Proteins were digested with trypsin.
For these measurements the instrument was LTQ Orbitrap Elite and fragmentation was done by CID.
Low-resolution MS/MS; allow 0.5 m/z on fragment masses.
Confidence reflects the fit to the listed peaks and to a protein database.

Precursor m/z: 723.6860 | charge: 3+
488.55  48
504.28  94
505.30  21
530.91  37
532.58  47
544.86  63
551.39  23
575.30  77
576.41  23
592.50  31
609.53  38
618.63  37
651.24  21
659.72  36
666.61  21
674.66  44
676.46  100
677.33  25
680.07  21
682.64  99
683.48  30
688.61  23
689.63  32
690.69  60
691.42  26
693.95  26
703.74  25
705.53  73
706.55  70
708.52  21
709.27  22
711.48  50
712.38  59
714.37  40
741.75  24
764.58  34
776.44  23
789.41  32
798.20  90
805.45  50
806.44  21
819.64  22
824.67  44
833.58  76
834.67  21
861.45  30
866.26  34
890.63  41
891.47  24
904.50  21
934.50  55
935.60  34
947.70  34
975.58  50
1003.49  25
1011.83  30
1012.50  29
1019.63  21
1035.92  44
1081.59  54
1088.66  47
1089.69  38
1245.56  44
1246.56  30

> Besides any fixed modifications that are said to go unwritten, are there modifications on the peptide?
No, nothing to report.

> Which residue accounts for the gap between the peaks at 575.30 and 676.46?
The gap comes to 101.16. The residue that fits is threonine (T), residue mass 101.05.

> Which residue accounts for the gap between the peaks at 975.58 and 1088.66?
The separation is 113.08, consistent with leucine or isoleucine (L/I) at residue mass 113.08.

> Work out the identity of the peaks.
504.28 → y4
575.30 → y5
676.46 → y6
805.45 → y7
934.50 → y8
1081.59 → y9
789.41 → y14(2+)
904.50 → b8
975.58 → b9
488.55 → b9(2+)
1088.66 → b10
544.86 → b10(2+)
618.63 → b11(2+)
798.20 → b14(2+)
890.63 → b16(2+)
947.70 → b17(2+)
833.58 → b15(2+) or b7
505.30 → y4 iso1
576.41 → y5 iso1
677.33 → y6 iso1
806.44 → y7 iso1
935.60 → y8 iso1
1089.69 → b10 iso1

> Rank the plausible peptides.
1) KEGYNQIAAIFEETANNEK (0.99)

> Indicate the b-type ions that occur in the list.
b8, b9, b10, b11, b14, b16 and b17.

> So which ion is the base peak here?
The signal at m/z 676.46 is annotated y6: the last 6 residues (TANNEK), charge 1+.

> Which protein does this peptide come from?
NADH peroxidase (rbr1_1, A0A9X8RHB1), residues 35 to 53.